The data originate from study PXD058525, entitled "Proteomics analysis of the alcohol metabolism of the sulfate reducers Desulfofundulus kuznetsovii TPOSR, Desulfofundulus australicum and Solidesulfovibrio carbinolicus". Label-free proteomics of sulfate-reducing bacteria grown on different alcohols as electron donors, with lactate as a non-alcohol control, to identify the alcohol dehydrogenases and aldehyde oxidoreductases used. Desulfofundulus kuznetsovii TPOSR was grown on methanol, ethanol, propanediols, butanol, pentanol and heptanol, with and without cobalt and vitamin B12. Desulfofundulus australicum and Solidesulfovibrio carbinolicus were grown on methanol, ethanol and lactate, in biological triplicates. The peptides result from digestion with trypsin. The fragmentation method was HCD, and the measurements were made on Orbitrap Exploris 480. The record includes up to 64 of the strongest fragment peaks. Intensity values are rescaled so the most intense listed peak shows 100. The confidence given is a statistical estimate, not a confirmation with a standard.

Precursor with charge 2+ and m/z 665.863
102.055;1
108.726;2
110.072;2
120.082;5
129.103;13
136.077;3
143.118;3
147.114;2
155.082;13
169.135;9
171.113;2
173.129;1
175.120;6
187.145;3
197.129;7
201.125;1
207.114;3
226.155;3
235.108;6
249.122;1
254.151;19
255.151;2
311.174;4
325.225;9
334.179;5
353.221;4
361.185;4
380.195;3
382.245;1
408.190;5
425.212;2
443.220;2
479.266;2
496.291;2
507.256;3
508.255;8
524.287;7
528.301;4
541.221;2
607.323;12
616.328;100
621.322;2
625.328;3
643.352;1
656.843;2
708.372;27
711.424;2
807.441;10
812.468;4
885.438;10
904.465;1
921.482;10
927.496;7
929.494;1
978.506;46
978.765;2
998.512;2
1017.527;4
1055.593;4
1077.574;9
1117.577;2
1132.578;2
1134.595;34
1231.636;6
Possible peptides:
1. VPGVGNVTVFGER (confidence 0.99)
Molecular formula: C59H95N17O18 | Bonds covered: 11 of 12 | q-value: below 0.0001 | Protein match: Hydrophobe/amphiphile efflux-1 family RND transporter (C3Y92_18235, A0A4P6I4X7) | Position in protein: 169-181 | Observed mass: 1329.711 Da
Fragment matches:
616.328 y12++
978.506 y9
1134.595 y11
708.372 y6
254.151 b3
155.082 internal PG
607.323 y5
807.441 y7
921.482 y8
325.225 a4
169.135 a2
1077.574 y10
508.255 y4
197.129 b2
524.287 b6
175.120 y1
120.082 imm(F)
361.185 y3
311.174 internal PGVG
353.221 b4
226.155 a3
507.256 b6-NH3
1117.577 y11-NH3
496.291 a6
102.055 imm(E)
904.465 y8-NH3
173.129 internal VT-CO
201.125 internal VT
Probably co-isolated: FEKDTILYFR, 2+, precursor 666.36. Ions: y5 711.424, y6 812.468, y7 927.496, y8 1055.593